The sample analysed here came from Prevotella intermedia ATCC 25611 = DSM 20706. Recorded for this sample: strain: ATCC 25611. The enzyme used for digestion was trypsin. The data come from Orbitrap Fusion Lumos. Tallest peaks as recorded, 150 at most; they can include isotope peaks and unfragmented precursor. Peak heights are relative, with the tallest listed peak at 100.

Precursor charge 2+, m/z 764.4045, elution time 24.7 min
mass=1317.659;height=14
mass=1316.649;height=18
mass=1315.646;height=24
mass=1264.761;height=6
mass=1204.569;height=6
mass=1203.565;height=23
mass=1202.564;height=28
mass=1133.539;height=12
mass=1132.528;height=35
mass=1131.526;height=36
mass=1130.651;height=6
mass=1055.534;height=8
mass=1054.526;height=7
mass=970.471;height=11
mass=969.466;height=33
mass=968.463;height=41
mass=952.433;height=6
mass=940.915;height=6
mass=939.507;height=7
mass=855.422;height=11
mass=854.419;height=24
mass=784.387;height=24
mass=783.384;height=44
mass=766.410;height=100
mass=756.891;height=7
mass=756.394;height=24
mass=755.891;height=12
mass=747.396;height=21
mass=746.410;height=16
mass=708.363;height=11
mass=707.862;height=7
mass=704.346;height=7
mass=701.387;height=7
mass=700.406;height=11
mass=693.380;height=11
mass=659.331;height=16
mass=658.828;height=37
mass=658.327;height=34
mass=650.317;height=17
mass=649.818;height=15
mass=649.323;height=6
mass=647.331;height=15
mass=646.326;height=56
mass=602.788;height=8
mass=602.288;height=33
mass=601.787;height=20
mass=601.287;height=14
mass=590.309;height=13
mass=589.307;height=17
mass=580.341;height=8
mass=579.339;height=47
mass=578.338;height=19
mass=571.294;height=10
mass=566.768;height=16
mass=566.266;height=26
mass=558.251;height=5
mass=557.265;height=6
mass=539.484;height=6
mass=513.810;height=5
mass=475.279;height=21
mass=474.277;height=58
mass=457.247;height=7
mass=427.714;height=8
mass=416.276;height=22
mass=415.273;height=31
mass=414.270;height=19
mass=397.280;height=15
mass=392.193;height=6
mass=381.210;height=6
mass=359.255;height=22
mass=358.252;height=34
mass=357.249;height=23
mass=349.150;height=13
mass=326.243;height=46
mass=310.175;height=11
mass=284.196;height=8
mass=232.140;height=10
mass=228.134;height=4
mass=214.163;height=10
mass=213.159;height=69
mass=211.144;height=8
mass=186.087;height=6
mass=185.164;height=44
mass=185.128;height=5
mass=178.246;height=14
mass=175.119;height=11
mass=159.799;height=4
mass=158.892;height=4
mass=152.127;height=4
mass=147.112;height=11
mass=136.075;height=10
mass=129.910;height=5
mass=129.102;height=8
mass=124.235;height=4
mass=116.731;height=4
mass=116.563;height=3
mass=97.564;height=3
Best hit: LVLAYNAHGDNKGR, very high
PTMs: none
Molecular formula: C66H106N22O20
Cleavages seen: 12 of 13
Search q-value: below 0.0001
Measured neutral mass: 1526.794 Da
Stretches of unproven order: N11-K12
Assignments: 136.075: immonium Y, 175.119: y1, 185.128: internal LA, 185.164: a2, 186.087: internal NA, 213.159: b2, 214.163: b2 13C, 232.140: y2, 284.196: internal VLA, 326.243: b3, 349.150: internal AYN, 392.193: y7++, 397.280: b4, 427.714: y8++, 457.247: y4-NH3, 474.277: y4, 475.279: y4 13C, 557.265: y10-H2O++, 566.266: y10++, 566.768: y10++ 13C, 571.294: y5-H2O, 589.307: y5, 590.309: y5 13C, 601.787: y11++, 646.326: y6, 647.331: y6 13C, 649.323: y12-H2O++, 649.818: y12-NH3++, 650.317: y12-NH3++ 13C, 658.327: y12++, 658.828: y12++ 13C, 659.331: y12++ 13C2, 707.862: y13++, 708.363: y13++ 13C, 755.891: p-NH3++, 783.384: y7, 784.387: y7 13C, 854.419: y8, 855.422: y8 13C, 939.507: b9, 968.463: y9, 969.466: y9 13C, 970.471: y9 13C2, 1054.526: b10, 1055.534: b10 13C, 1131.526: y10, 1132.528: y10 13C, 1133.539: y10 13C2, 1202.564: y11, 1203.565: y11 13C, 1204.569: y11 13C2, 1315.646: y12, 1316.649: y12 13C, 1317.659: y12 13C2